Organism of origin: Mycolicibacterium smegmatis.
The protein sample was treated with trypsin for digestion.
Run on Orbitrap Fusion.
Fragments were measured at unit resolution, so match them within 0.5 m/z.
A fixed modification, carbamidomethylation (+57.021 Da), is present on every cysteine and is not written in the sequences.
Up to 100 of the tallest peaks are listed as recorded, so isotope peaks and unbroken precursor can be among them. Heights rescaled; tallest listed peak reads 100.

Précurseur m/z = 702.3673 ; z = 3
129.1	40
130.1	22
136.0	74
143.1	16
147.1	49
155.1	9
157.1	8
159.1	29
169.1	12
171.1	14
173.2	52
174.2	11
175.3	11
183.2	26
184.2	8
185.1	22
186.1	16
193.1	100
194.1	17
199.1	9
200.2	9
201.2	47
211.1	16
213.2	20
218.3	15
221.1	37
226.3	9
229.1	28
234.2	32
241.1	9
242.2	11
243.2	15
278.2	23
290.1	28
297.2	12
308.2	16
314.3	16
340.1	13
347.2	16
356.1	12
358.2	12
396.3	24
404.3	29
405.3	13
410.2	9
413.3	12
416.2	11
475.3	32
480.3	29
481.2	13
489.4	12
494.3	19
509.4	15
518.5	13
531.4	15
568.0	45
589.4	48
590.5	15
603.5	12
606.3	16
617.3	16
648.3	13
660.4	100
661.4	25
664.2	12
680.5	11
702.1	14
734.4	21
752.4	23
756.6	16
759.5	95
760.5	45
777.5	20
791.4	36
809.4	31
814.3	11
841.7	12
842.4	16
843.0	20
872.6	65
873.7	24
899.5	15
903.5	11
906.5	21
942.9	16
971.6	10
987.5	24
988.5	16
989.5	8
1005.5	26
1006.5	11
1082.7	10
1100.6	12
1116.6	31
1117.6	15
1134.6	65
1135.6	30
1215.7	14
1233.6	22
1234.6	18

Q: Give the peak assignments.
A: y1-H2O 129.1, y1 147.1, a2 201.2, b2 229.1, y2 234.2, y3 347.2, b3 358.2, y4 404.3, y5 475.3, b10++ 568.0, y6 589.4, y6 M+1 590.5, b5-H2O 606.3, b11++ 617.3, y7 660.4, y7 M+1 661.4, b6-H2O 734.4, b6 752.4, y8 759.5, y8 M+1 760.5, b7-H2O 791.4, b7 809.4, y9 872.6, y9 M+1 873.7, b8 906.5, y10 971.6, b9-H2O 987.5, b9 1005.5, b9 M+1 1006.5, b10 1134.6, b10 M+1 1135.6, b11 1233.6, b11 M+1 1234.6

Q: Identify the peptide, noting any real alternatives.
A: EVEEHQGPVEVLVANAGISK, confident, 99%

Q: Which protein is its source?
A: 3-oxoacyl-[acyl-carrier-protein] reductase MabA (mabA, P71534), residues 82 to 101.